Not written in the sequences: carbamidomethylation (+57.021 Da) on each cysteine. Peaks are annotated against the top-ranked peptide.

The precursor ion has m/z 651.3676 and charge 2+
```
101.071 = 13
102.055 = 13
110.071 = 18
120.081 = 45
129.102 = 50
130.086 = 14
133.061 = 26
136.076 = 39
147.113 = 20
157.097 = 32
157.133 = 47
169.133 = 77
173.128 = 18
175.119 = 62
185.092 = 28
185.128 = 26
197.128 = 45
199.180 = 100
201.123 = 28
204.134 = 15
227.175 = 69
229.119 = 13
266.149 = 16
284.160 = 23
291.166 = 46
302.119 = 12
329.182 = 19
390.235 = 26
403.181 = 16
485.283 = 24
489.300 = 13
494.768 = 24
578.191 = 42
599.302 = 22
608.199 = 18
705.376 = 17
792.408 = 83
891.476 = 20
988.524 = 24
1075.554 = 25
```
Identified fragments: a2 = 199.180, y8 = 792.408, b2 = 227.175, y1-H2O = 129.102, y3 = 291.166, y4 = 390.235, y11 = 1075.554, y10 = 988.524, y10 2+ = 494.768, int(SPV) = 284.160, int(PVSSEV) = 599.302, y9 = 891.476, y1 = 147.113, y7 = 705.376, int(VSSE) = 403.181, int(SPV-H2O) = 266.149, y2 = 204.134, y1-NH3 = 130.086, y5 = 489.300, imm E = 102.055
Match: ILSPVSSEVVSGK
ID confidence: 0.99
Calculated monoisotopic mass: 1300.7238 Da; Matched intensity: 50%; Cleavages seen: 10 of 12; Precursor neutral mass: 1300.721 Da

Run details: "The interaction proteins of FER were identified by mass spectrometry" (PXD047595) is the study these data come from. Organism of origin: Arabidopsis thaliana. Experimental condition: genotype: FER-GFP transgenic; treatment: FER-GFP pull-down. Proteolysis: trypsin. The mass spectrometer used was Q Exactive Plus, with HCD as the fragmentation method.